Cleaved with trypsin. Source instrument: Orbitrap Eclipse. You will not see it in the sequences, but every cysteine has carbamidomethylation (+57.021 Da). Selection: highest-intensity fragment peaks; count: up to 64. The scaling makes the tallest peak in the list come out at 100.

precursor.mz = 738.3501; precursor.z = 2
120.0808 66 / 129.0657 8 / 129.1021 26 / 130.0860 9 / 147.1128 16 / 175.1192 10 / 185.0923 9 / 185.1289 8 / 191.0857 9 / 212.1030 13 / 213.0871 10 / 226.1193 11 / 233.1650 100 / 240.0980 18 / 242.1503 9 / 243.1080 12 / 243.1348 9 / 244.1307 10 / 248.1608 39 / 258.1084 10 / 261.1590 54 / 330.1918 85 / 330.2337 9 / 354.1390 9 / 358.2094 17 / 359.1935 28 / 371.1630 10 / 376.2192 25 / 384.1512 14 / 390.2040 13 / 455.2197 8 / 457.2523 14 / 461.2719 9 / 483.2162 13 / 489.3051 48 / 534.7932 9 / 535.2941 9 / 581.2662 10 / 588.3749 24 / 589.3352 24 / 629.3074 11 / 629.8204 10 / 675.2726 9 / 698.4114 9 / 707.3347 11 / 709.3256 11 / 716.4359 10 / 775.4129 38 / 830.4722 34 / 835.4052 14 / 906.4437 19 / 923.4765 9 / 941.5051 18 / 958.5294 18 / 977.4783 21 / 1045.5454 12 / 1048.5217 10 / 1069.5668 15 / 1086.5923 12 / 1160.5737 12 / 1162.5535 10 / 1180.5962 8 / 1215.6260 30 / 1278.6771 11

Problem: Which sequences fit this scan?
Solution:
#1 MSPDGNVWGATVNK, probability 99%

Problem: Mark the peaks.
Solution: 129.1021 -> y1-H2O+ | 130.0860 -> y1-NH3+ | 147.1128 -> y1+ | 191.0857 -> a2+ | 244.1307 -> y2-NH3+ | 261.1590 -> y2+ | 461.2719 -> y4+ | 589.3352 -> y6+ | 629.3074 -> y12++ | 775.4129 -> y7+ | 1045.5454 -> y10+ | 1160.5737 -> y11+
Probable co-eluting peptide: FLEQQNQVLQTK [z=2] - 248.1608 -> y2+ | 376.2192 -> y3+ | 390.2040 -> b3+ | 489.3051 -> y4+ | 588.3749 -> y5+ | 716.4359 -> y6+ | 830.4722 -> y7+ | 958.5294 -> y8+ | 1086.5923 -> y9+